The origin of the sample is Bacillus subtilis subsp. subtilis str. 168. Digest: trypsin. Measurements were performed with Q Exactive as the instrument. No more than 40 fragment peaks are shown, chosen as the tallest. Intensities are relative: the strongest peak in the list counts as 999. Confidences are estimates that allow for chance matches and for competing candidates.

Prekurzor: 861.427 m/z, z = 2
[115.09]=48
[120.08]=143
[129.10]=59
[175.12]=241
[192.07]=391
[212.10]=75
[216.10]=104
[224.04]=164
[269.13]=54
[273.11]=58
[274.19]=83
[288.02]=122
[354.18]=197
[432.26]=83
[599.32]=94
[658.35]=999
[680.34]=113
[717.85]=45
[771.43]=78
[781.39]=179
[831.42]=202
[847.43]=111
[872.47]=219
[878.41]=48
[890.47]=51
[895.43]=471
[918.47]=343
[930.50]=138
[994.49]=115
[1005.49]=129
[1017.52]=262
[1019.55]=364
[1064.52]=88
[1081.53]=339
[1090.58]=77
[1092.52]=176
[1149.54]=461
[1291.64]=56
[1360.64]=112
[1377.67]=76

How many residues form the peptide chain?
Its length is 17 residues.

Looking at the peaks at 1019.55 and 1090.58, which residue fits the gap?
The interval measures 71.03 and matches alanine (A), residue mass 71.04.

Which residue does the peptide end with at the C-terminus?
Arginine, symbol R.

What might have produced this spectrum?
* TNGGTSNAFTIPGTEVR | high, 99%

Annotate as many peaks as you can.
658.35 → y6
1019.55 → y9
175.12 → y1
872.47 → y8
120.08 → Imm-F
216.10 → b2
274.19 → y2
771.43 → y7
1090.58 → y10
273.11 → b3
1291.64 → y12

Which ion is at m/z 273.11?
The signal at m/z 273.11 is annotated b3: the first 3 residues (TNG), charge 1+.